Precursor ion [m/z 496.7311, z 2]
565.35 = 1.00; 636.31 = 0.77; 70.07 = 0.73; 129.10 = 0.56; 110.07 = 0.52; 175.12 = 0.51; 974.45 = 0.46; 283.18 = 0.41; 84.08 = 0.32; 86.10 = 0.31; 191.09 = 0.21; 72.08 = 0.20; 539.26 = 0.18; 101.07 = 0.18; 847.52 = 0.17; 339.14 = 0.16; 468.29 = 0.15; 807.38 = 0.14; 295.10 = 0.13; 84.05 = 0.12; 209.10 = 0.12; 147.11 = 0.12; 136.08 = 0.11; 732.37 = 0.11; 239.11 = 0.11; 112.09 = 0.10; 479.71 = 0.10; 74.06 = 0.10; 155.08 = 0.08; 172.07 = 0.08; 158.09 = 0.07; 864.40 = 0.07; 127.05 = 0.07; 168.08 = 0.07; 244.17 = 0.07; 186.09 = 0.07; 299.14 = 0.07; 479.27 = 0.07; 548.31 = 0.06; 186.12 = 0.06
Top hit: QGGNPGSGYR
Confidence: 0.99
Also possible: none found
PTMs: none
Precursor error: +0.5 ppm
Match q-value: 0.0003
Source protein: Mg(2+) transport ATPase (SRIMR7_07960, A0ABY3YWQ0)
Location: 259-268
Neutral mass: 991.448 Da
Fragment matches: P immonium = 70.07; Q-NH3 immonium = 84.05; a1 = 101.07; R-NH3 immonium = 112.09; Y immonium = 136.08; a2 = 158.09; b2-H2O = 168.08; y1 = 175.12; b2 = 186.09; internal-PGSG = 299.14; b4-H2O = 339.14; y5 = 539.26; y6 = 636.31; y8 = 807.38; y9 = 864.40

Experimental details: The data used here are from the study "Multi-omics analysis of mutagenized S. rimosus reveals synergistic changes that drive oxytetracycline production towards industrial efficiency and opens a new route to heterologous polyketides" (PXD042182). In terms of species, the sample is from Streptomyces rimosus subsp. rimosus. Experimental condition: material: cells. The sample was digested using trypsin. The data come from Q Exactive HF. These are deconvoluted peaks, so an ion of higher charge, the precursor included, can appear at its 1+ m/z.